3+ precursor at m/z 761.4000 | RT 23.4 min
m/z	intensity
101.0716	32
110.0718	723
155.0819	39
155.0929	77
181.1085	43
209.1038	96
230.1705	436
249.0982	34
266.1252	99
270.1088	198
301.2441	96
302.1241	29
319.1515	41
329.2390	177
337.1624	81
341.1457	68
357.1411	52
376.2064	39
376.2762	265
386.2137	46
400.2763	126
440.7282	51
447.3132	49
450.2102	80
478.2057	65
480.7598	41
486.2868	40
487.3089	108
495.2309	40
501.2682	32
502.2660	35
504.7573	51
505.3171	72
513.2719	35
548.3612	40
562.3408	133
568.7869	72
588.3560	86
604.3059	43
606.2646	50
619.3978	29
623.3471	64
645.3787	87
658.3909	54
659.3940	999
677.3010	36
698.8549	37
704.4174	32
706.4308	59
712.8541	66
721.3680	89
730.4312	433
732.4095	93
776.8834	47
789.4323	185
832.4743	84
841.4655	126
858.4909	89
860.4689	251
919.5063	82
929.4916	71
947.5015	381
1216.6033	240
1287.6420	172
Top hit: [TMT6plex]-VASTGSGASPGDAHQAPGEK[TMT6plex] (0.99)
Mods: a TMT 6/10/11-plex tag on the N-terminus and a TMT 6/10/11-plex tag on K20 | Formula: C90[13C]8H158N26[15N]2O34 | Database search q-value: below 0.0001 | Observed mass: 2281.178 Da
Assignments: y1 = 376.2762, y2 = 505.3171, y3 = 562.3408, y4 = 659.3940, y5 = 730.4312, y6 = 858.4909, b1 = 329.2390, b2 = 400.2763, b3 = 487.3089, b4 = 588.3560, b5 = 645.3787, b6 = 732.4095, b7 = 789.4323, b8 = 860.4689, b9 = 947.5015, b12 = 1216.6033, b13 = 1287.6420, b14^2+ = 712.8541, b15^2+ = 776.8834, y6-NH3 = 841.4655, b9-H2O = 929.4916, a1 = 301.2441, a6 = 704.4174, a8 = 832.4743, a9 = 919.5063, internal-PG = 155.0819, internal-AH-CO = 181.1085, internal-AH = 209.1038, internal-HQ = 266.1252, internal-PGD = 270.1088, internal-AHQ = 337.1624, internal-PGDA = 341.1457, internal-SPGD = 357.1411, internal-PGDAH = 478.2057, internal-PGDAHQ = 606.2646, imm Q = 101.0716, imm H = 110.0718, intact tag = 230.1705

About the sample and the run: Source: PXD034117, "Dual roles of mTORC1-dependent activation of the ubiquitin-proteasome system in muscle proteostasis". The sample originates from Mus musculus. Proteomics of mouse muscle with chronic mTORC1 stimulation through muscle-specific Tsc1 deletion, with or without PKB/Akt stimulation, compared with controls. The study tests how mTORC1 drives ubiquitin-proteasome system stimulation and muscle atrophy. The sample: material: skeletal muscle. The digesting enzyme was trypsin. The mass spectrometer used for acquisition was Q Exactive HF.